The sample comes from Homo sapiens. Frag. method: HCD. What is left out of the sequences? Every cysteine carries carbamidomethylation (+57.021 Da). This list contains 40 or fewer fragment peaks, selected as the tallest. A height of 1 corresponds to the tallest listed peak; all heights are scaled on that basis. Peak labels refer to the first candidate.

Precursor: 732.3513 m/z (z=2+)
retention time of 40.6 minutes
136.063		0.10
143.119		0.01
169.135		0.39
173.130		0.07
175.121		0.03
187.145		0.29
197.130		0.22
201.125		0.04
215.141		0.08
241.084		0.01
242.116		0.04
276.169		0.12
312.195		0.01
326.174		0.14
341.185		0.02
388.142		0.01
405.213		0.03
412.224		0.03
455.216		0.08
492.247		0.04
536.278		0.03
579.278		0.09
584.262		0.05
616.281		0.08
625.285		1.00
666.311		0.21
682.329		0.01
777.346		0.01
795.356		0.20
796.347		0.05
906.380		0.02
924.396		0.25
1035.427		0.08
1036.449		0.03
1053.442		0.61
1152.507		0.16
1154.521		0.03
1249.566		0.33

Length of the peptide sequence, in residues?
Its length is 13 residues.

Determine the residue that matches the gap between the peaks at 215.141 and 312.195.
Here the gap is 97.054, a match for proline (P) with its residue mass of 97.053.

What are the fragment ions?
* 175.121 = y1 +R
* 276.169 = y2 +T
* 405.213 = y3 +E
* 492.247 = y4 +S
* 579.278 = y5 +S
* 666.311 = y6 +S
* 795.356 = y7 +E
* 924.396 = y8 +E
* 1053.442 = y9 +E
* 1152.507 = y10 +V
* 1249.566 = y11 +P
* 625.285 = y11^2
* 215.141 = b2 +TL
* 312.195 = b3 +P
* 777.346 = y7-H2O
* 906.380 = y8-H2O
* 1035.427 = y9-H2O
* 616.281 = y11-H2O^2
* 197.130 = b2-H2O
* 187.145 = a2
* 326.174 = internal-PVE
* 455.216 = internal-PVEE
* 584.262 = internal-PVEEE

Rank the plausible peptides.
TLPVEEESSSETR
Assignment confidence: almost certain, 99%

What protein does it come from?
General transcription factor II-I repeat domain-containing protein 2A (GTF2IRD2, Q86UP8), residues 8 to 20; it is shared, with other genes numbering 1.

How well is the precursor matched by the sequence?
The theoretical value, m/z 732.3466, yields a relative error of +6.4 ppm.